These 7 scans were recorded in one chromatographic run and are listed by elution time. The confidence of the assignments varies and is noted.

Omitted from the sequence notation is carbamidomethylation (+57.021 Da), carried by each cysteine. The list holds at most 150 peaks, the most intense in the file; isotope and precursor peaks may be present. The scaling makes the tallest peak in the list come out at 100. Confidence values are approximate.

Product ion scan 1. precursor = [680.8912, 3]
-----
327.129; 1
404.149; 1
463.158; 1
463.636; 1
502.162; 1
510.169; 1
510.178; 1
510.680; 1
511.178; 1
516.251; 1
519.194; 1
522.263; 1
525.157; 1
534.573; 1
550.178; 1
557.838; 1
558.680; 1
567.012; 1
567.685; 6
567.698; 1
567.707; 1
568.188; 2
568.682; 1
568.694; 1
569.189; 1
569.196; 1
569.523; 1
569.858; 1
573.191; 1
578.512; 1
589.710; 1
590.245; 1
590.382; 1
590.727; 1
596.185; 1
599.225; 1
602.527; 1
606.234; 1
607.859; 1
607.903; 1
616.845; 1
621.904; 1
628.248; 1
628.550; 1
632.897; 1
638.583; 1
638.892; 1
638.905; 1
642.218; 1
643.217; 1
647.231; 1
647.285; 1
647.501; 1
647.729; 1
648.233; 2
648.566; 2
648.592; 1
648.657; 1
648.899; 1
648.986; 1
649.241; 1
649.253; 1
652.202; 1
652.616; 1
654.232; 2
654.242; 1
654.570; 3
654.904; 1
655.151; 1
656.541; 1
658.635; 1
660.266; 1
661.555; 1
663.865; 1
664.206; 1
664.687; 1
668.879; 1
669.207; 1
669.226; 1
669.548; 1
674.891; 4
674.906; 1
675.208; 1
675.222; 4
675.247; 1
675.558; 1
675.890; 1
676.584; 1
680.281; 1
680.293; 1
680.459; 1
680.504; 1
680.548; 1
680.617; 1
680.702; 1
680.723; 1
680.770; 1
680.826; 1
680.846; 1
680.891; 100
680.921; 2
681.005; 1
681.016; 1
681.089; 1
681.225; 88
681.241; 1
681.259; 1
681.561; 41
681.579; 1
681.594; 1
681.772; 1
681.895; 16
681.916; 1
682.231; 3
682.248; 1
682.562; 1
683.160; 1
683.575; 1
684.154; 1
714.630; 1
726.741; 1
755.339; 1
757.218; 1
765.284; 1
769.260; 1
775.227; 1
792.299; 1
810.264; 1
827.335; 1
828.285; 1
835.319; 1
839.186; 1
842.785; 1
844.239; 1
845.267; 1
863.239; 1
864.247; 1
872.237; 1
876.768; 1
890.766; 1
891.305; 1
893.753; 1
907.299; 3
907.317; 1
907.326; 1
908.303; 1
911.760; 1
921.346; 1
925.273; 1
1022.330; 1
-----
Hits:
1. GYDRGY(ph)DDRDY(ph)Y(ph)SR	45%
Fragment ions:
m/z 863.239: y5
m/z 510.169: y6++
m/z 567.685: y7++
m/z 775.227: y10++
m/z 569.189: y11+++
m/z 907.299: b7
m/z 1022.330: b8
m/z 589.710: b9++
m/z 647.231: b10++
m/z 558.680: y7-H2O++
m/z 925.273: b13-NH3++
m/z 648.233: p-H3PO4+++
m/z 674.891: p-H2O+++
m/z 675.208: p-NH3+++
m/z 680.891: p+++
m/z 568.188: y7++ iso1
m/z 568.694: y7++ iso2
m/z 569.196: y7++ iso3
m/z 569.523: y11+++ iso1
m/z 569.858: y11+++ iso2
m/z 647.729: b10++ iso1
m/z 648.566: p-H3PO4+++ iso1
m/z 648.899: p-H3PO4+++ iso2
m/z 675.222: p-H2O+++ iso1
m/z 675.558: p-H2O+++ iso2
m/z 675.890: p-H2O+++ iso3
m/z 864.247: y5 iso1
m/z 908.303: b7 iso1

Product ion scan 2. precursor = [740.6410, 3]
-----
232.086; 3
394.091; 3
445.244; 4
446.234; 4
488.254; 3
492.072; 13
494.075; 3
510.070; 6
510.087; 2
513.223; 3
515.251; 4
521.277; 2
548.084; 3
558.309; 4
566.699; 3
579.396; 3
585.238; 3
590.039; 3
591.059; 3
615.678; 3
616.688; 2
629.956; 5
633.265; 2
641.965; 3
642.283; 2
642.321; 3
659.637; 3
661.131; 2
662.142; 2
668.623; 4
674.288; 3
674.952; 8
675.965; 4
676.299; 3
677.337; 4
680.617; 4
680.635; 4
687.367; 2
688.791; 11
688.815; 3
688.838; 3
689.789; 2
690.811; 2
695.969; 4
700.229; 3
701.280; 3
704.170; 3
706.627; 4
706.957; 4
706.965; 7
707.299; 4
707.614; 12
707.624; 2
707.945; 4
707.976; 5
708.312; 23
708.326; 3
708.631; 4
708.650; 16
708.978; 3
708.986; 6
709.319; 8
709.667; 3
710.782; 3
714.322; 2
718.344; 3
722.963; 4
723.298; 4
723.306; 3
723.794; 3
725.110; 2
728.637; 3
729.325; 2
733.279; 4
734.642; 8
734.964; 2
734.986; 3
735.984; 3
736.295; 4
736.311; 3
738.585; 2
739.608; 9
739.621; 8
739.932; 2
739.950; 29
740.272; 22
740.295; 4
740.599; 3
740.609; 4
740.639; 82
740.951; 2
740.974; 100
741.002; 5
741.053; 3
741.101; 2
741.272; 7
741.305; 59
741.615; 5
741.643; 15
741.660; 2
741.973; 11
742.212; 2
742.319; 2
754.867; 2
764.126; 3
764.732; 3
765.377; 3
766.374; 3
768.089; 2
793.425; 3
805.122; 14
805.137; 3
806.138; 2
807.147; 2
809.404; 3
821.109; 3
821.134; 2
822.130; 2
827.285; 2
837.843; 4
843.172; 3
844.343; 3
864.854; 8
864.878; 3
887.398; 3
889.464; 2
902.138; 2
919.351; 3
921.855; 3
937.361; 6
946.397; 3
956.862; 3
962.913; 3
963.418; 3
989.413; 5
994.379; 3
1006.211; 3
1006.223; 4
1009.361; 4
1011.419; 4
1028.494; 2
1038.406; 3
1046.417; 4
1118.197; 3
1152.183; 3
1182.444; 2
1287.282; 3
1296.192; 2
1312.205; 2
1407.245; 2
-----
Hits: no reliable match

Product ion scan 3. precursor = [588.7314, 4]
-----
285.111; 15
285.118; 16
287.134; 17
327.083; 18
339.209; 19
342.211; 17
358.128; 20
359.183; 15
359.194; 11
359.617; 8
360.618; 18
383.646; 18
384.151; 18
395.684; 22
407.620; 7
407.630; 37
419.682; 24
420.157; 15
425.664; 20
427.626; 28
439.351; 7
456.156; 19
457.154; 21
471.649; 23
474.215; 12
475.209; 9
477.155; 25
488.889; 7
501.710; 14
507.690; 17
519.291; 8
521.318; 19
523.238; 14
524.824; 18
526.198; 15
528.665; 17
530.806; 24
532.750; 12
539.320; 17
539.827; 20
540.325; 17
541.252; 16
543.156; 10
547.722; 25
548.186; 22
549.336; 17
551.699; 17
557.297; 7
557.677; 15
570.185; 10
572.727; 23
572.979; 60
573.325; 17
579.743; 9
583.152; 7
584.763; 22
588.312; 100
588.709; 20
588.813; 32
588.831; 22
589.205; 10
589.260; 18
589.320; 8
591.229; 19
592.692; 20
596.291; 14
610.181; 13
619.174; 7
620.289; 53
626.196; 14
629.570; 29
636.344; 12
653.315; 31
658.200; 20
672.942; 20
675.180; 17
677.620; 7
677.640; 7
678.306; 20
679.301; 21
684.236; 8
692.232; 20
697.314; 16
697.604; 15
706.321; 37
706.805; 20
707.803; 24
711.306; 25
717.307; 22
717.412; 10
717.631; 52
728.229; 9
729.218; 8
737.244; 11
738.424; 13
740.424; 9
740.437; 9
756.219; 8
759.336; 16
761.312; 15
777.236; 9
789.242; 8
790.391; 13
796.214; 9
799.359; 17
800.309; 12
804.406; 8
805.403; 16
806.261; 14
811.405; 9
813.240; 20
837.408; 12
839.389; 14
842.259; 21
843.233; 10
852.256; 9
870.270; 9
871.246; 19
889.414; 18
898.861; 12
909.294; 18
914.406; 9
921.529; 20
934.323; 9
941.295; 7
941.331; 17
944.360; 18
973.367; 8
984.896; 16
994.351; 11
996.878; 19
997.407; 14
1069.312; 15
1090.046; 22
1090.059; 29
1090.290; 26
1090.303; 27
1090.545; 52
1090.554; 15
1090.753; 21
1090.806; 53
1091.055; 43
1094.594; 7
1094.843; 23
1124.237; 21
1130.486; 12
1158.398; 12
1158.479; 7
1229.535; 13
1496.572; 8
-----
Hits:
1. GM(ox)GGHGY(ph)GGAGDASSGFHGGHFVH	85%
Modified residues: oxidation on M2 and phosphorylation on Y7
Chemical formula: C97H131N32O34PS
Calculated mass: 2350.8964 Da
Mass error: +0.0 ppm
Explained intensity: 17%
Bonds covered: 12 of 23
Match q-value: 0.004
Protein's organism: Homo sapiens
Cleavage: one end was not made by the enzyme
Fragment ions:
m/z 596.291: y5
m/z 653.315: y6
m/z 395.684: y7++
m/z 541.252: y10++
m/z 584.763: y11++
m/z 620.289: y12++
m/z 706.321: y14++
m/z 697.604: y21+++
m/z 456.156: b5
m/z 756.219: b7
m/z 813.240: b8
m/z 870.270: b9
m/z 941.295: b10
m/z 592.692: b13++
m/z 697.314: y14-H2O++
m/z 806.261: b9-CH4SO
m/z 852.256: b9-H2O
m/z 934.323: b11-CH4SO
m/z 842.259: a9
m/z 572.727: p-CH4SO++++
m/z 572.979: p-CH4SO++++ iso1

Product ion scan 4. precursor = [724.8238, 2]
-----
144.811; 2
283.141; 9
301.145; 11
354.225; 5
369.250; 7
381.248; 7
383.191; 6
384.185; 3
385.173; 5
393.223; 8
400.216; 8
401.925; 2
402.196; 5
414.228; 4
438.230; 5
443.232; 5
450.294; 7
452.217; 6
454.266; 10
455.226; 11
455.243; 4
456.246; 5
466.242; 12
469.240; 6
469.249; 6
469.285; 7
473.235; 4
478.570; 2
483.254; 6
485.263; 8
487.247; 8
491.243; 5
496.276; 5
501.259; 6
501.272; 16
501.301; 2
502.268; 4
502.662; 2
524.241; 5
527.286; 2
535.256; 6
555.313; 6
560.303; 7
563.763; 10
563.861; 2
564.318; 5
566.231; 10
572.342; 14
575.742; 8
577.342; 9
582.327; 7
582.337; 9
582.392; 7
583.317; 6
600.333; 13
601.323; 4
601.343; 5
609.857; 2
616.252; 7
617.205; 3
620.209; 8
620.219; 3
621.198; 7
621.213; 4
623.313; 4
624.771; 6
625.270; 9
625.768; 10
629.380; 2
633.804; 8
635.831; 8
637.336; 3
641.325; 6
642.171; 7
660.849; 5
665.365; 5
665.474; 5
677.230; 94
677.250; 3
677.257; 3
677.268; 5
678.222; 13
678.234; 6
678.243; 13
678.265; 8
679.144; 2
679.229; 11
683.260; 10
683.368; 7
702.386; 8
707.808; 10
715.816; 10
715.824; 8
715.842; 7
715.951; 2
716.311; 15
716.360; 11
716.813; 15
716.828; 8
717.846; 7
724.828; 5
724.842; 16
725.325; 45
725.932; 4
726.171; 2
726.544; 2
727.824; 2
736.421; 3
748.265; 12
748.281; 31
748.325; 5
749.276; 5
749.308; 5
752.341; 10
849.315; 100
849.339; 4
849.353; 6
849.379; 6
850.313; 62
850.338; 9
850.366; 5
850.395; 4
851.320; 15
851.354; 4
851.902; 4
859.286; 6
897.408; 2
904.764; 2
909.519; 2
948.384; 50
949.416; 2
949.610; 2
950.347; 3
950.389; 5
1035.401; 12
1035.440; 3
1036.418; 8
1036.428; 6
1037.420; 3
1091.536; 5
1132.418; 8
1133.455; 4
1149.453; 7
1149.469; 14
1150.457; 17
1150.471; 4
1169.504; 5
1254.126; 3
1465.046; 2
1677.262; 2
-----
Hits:
1. LSVNSVTAGDY(ph)SR	99%
Modified residues: phosphorylation on Y11
Chemical formula: C57H94N17O25P
Calculated mass: 1447.6344 Da
Mass error: -1.0 ppm
Explained intensity: 35%
Bonds covered: 8 of 12
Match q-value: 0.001
Protein's organism: Homo sapiens
Fragment ions:
m/z 620.209: y4
m/z 677.230: y5
m/z 748.265: y6
m/z 849.315: y7
m/z 948.384: y8
m/z 1035.401: y9
m/z 1149.453: y10
m/z 624.771: y11++
m/z 414.228: b4
m/z 501.272: b5
m/z 600.333: b6
m/z 1132.418: y10-NH3
m/z 566.231: y10-H2O++
m/z 616.252: y11-NH3++
m/z 483.254: b5-H2O
m/z 582.327: b6-H2O
m/z 583.317: b6-NH3
m/z 683.368: b7-H2O
m/z 1169.504: b11-H2O
m/z 572.342: a6
m/z 715.816: p-H2O++
m/z 716.311: p-NH3++
m/z 724.828: p++
m/z 400.216: int. VNSV
m/z 402.196: int. NSVT
m/z 621.213: y4 iso1
m/z 716.813: p-NH3++ iso1

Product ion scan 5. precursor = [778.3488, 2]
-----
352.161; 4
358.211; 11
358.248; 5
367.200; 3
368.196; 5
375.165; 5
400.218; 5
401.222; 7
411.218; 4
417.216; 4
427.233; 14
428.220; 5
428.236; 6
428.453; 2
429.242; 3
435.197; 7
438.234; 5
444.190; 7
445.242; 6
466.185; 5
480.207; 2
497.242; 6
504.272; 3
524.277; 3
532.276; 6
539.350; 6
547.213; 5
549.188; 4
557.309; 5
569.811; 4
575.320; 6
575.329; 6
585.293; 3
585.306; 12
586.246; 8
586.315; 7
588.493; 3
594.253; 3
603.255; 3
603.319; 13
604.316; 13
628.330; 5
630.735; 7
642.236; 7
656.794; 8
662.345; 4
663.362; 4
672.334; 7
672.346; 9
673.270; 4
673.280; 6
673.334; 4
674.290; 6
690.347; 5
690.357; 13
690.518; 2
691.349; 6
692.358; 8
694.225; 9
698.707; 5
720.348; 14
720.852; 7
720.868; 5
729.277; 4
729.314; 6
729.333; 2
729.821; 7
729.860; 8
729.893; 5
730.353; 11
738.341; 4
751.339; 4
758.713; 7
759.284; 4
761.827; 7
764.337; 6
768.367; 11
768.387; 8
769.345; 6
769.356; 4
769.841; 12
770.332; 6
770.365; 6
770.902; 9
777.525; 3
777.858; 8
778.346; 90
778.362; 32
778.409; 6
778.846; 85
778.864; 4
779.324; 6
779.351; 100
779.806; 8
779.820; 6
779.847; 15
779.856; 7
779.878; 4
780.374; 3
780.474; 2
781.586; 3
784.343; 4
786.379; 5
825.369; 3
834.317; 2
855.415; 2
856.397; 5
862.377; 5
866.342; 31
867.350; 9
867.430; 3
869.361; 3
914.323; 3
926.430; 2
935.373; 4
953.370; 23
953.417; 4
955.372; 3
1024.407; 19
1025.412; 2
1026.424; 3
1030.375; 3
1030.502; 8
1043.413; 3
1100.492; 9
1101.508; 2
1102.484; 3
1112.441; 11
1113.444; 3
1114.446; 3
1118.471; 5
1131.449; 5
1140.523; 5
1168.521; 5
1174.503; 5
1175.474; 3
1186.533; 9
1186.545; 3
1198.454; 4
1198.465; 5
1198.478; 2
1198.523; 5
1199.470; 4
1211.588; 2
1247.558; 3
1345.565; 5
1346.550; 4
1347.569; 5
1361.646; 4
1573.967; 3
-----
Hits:
1. PLFSSASPQDSS(ph)PR	65%
2. PLFSSASPQDS(ph)SPR	35%
The peaks do not settle the modification site.
Protein's organism: Homo sapiens
Fragment ions (first sequence):
m/z 866.342: y7
m/z 953.370: y8
m/z 1024.407: y9
m/z 1198.465: y11
m/z 1345.565: y12
m/z 673.270: y12++
m/z 729.821: y13++
m/z 358.211: b3
m/z 445.242: b4
m/z 532.276: b5
m/z 603.319: b6
m/z 690.347: b7
m/z 1030.502: b10
m/z 428.220: y4-H3PO4
m/z 768.367: y7-H3PO4
m/z 935.373: y8-H2O
m/z 926.430: y9-H3PO4
m/z 547.213: y10-H2O++
m/z 1247.558: y12-H3PO4
m/z 427.233: b4-H2O
m/z 585.306: b6-H2O
m/z 672.334: b7-H2O
m/z 1100.492: b11-NH3
m/z 1186.533: b12-H3PO4
m/z 575.320: a6
m/z 769.345: p-H2O++
m/z 769.841: p-NH3++
m/z 778.346: p++
m/z 428.236: b4-H2O iso1
m/z 429.242: b4-H2O iso2
m/z 778.846: p++ iso1
m/z 779.351: p++ iso2
m/z 779.847: p++ iso3
m/z 867.350: y7 iso1
m/z 1025.412: y9 iso1
m/z 1199.470: y11 iso1

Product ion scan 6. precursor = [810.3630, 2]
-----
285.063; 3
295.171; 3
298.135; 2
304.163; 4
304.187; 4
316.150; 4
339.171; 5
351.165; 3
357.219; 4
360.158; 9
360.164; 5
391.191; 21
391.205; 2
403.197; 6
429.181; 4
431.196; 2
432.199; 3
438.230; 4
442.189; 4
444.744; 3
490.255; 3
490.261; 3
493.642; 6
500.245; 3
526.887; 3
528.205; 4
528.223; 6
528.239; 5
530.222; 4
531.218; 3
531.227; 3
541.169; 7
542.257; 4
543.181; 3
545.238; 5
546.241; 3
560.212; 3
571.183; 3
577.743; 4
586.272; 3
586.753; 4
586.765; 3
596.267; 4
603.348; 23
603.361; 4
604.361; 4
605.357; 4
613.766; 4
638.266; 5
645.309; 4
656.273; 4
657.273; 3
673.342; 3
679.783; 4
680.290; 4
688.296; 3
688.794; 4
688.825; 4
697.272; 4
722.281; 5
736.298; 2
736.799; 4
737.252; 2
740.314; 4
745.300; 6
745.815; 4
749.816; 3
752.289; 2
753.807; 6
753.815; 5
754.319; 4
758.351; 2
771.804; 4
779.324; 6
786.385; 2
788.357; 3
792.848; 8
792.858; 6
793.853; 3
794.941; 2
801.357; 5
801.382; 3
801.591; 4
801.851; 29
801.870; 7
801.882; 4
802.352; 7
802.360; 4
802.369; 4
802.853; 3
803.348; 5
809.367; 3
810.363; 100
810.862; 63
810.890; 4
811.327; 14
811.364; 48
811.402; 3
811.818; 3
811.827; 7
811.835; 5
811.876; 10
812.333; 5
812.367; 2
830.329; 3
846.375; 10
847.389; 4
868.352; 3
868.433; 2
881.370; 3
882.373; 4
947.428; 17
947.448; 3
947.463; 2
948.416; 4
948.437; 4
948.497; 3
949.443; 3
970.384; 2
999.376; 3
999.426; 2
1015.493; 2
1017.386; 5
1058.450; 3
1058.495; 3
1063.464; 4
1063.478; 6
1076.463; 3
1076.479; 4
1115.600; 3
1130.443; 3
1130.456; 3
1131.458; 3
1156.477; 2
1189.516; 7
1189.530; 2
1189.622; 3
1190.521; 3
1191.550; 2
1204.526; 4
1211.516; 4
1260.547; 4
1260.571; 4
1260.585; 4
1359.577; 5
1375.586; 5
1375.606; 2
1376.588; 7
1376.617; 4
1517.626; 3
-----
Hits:
1. IMDANQTY(ph)LVSER	99%
Modified residues: phosphorylation on Y8
Chemical formula: C65H107N18O26PS
Calculated mass: 1618.7062 Da
Mass error: +3.2 ppm
Explained intensity: 53%
Bonds covered: 11 of 12
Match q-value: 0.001
Protein's organism: Homo sapiens
Cleavage: one end was not made by the enzyme
Fragment ions:
m/z 304.163: y2
m/z 391.191: y3
m/z 490.261: y4
m/z 603.348: y5
m/z 846.375: y6
m/z 947.428: y7
m/z 1189.516: y9
m/z 1260.571: y10
m/z 1375.586: y11
m/z 688.296: y11++
m/z 753.815: y12++
m/z 360.158: b3
m/z 431.196: b4
m/z 545.238: b5
m/z 1017.386: b8
m/z 1130.456: b9
m/z 1058.450: y8-NH3
m/z 586.753: y9-NH3++
m/z 679.783: y11-NH3++
m/z 745.300: y12-NH3++
m/z 528.205: b5-NH3
m/z 656.273: b6-NH3
m/z 999.376: b8-H2O
m/z 1211.516: b10-H2O
m/z 403.197: a4
m/z 801.357: p-H2O++
m/z 801.851: p-NH3++
m/z 810.363: p++
m/z 316.150: int. VSE
m/z 546.241: b5 iso1
m/z 657.273: b6-NH3 iso1
m/z 680.290: y11-NH3++ iso1
m/z 688.794: y11++ iso1
m/z 754.319: y12++ iso1
m/z 802.352: p-NH3++ iso1
m/z 802.853: p-NH3++ iso2
m/z 803.348: p-NH3++ iso3
m/z 810.862: p++ iso1
m/z 811.364: p++ iso2
m/z 1131.458: b9 iso1
m/z 1190.521: y9 iso1
m/z 1376.588: y11 iso1

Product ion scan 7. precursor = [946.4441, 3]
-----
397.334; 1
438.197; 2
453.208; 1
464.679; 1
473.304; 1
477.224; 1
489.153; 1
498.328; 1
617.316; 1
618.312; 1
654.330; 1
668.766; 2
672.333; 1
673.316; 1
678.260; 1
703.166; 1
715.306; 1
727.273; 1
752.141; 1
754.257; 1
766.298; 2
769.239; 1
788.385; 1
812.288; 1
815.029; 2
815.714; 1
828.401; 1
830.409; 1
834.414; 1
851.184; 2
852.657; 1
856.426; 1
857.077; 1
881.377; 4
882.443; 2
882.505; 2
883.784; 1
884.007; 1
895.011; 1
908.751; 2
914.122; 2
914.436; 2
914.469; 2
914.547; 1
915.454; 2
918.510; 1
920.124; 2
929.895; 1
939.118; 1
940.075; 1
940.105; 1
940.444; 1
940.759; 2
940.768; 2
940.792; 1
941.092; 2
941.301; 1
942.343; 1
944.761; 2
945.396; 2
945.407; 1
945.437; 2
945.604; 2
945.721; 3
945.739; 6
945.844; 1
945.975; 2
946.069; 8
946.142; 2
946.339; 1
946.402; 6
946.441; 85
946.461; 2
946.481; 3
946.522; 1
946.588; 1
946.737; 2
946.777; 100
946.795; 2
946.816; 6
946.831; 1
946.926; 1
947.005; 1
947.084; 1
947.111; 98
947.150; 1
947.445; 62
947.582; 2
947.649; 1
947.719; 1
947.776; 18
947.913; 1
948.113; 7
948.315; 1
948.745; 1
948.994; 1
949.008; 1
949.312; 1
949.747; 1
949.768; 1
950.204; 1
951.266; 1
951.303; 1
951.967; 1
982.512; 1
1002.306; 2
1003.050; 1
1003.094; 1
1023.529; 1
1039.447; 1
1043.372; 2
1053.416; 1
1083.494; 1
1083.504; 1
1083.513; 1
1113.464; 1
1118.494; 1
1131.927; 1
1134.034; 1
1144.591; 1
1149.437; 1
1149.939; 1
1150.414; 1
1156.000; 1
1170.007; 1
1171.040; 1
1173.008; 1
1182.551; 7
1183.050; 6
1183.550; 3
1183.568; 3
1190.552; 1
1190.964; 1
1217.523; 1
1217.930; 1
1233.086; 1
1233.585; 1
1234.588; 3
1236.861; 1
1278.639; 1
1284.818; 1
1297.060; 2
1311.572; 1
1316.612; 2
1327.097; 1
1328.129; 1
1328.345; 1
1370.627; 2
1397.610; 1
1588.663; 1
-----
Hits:
1. PSSTTPTPLVSETGGNS(ph)PSDKVDNELK	60%
2. PSSTTPTPLVS(ph)ETGGNSPSDKVDNELK	5%
The peaks do not settle the modification site.
Fragment ions (first sequence):
m/z 1144.591: y10
m/z 1311.572: y11
m/z 1083.504: y20++
m/z 1134.034: y21++
m/z 1182.551: y22++
m/z 1233.086: y23++
m/z 1327.097: y25++
m/z 1370.627: y26++
m/z 672.333: b7
m/z 882.443: b9
m/z 1234.588: y24-H3PO4++
m/z 940.759: p-NH3+++
m/z 946.441: p+++
m/z 941.092: p-NH3+++ iso1
m/z 1183.050: y22++ iso1
m/z 1183.550: y22++ iso2
m/z 1233.585: y23++ iso1

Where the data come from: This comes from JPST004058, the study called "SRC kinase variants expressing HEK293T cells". organism=Homo sapiens. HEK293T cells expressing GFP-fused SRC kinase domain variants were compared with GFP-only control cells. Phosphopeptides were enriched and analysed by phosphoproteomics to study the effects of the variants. The sample: strain: HEK293T; material: cell lysate; extract: TiO2 phosphopeptide enrichment. enzyme=trypsin.